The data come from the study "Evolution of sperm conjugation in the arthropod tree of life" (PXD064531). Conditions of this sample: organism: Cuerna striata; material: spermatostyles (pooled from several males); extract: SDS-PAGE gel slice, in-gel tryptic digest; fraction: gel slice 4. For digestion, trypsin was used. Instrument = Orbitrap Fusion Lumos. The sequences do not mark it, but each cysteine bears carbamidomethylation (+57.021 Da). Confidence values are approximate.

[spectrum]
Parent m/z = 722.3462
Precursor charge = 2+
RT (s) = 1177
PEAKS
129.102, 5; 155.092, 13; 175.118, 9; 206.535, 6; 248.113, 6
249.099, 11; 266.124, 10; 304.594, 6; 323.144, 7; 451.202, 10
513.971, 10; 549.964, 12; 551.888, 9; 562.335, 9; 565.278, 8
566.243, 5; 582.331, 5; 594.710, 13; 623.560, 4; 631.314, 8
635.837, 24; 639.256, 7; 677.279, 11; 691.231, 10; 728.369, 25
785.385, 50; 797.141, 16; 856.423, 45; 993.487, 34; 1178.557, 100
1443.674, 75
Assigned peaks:
y1 175.118
y6 631.314
y7 728.369
y8 785.385
y9 856.423
y10 993.487
y12 1178.557
b2 266.124
b3 323.144
b4 451.202
b2-H2O 248.113
b2-NH3 249.099
precursor 1443.674
Likeliest peptide: HQGQHAGPGPSSQR
Assignment confidence: high
Modified residues: none; Formula: C58H90N24O20; Calculated monoisotopic mass: 1442.6763 Da; Intensity explained: 69%; Bonds covered: 8 of 13; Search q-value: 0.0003; Source protein: Uncharacterized protein (g.31471, A0A1B6F3T3); Measured neutral mass: 1442.678 Da; Residues whose order the peaks leave open: H1-Q2, G9-Q13